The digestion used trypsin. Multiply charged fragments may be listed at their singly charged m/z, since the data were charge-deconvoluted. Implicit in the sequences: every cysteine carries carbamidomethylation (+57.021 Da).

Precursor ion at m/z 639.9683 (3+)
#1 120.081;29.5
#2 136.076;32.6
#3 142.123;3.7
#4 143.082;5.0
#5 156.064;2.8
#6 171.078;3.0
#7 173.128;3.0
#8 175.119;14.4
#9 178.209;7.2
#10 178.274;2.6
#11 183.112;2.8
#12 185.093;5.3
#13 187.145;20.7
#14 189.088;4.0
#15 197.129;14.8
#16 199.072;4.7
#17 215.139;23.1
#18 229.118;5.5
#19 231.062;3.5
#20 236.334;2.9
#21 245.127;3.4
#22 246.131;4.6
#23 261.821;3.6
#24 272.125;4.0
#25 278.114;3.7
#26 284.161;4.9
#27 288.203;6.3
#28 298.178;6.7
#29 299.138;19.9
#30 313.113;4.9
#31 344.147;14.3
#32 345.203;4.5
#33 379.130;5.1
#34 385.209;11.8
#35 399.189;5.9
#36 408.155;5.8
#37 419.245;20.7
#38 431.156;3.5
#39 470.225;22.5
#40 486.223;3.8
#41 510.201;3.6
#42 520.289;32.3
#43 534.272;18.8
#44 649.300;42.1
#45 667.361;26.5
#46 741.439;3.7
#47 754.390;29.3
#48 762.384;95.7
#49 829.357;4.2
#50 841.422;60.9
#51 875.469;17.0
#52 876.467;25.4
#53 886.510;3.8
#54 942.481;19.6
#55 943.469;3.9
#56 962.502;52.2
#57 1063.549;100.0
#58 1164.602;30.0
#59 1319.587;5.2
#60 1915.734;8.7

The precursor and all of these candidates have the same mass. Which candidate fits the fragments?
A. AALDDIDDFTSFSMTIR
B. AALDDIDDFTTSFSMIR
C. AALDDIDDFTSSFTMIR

AALDDIDDFTSSFTMIR, choice C. Ion types: b and y; matched: 10 for A, 9 for B and 12 for C.

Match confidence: confident, 99%
Annotated peaks:
  841.422 y_7+
  520.289 y_4+
  120.081 imm. F
  754.390 y_6+
  667.361 y_5+
  419.245 y_3+
  942.481 y_8+
  175.119 y_1+
  344.147 internal LDD
  288.203 y_2+
  1319.587 y_11+
  143.082 b_2+
  829.357 b_8+
  486.223 b_5+